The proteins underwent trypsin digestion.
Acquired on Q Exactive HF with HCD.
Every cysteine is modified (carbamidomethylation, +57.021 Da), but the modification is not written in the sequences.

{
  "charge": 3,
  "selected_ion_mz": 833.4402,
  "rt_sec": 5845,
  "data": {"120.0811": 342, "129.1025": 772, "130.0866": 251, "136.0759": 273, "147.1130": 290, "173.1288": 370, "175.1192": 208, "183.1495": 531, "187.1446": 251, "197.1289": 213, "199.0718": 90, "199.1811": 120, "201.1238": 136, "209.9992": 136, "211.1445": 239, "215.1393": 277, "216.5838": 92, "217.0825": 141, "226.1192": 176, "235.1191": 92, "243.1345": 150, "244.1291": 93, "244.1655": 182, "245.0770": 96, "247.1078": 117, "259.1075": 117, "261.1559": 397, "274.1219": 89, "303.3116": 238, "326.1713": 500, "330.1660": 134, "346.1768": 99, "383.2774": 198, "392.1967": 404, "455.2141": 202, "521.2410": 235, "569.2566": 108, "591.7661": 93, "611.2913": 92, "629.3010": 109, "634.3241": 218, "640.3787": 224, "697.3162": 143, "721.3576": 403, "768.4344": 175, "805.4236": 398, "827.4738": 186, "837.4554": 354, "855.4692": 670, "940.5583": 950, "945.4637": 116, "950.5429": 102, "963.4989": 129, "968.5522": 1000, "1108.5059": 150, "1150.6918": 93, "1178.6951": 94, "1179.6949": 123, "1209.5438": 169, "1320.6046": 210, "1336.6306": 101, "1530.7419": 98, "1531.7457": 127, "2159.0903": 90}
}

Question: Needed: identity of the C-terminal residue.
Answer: The residue is lysine (K).

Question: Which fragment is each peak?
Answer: 129.1025 [y1-18], 130.0866 [y1-17], 147.1130 [y1], 199.1811 [a2], 244.1291 [y2-17], 261.1559 [y2], 326.1713 [int(PID)], 330.1660 [int(SLE)], 383.2774 [b3], 392.1967 [y3], 455.2141 [int(PIDE)], 521.2410 [y4], 569.2566 [int(PIDEN)], 634.3241 [y5], 640.3787 [b5], 697.3162 [int(PIDENQ)], 721.3576 [y6], 768.4344 [b6], 827.4738 [a7], 837.4554 [b7-18], 855.4692 [b7], 940.5583 [a8], 945.4637 [y8-17], 950.5429 [b8-18], 968.5522 [b8], 1150.6918 [a10], 1178.6951 [b10], 1179.6949 [b10+i], 1320.6046 [y11], 1530.7419 [y13], 1531.7457 [y13+i]

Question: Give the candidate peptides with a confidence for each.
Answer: LIRQEQSLPIDENQLSLEMNK, high

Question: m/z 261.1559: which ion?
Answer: What appears at m/z 261.1559 is y2, namely the last 2 residues (NK), charge 1+.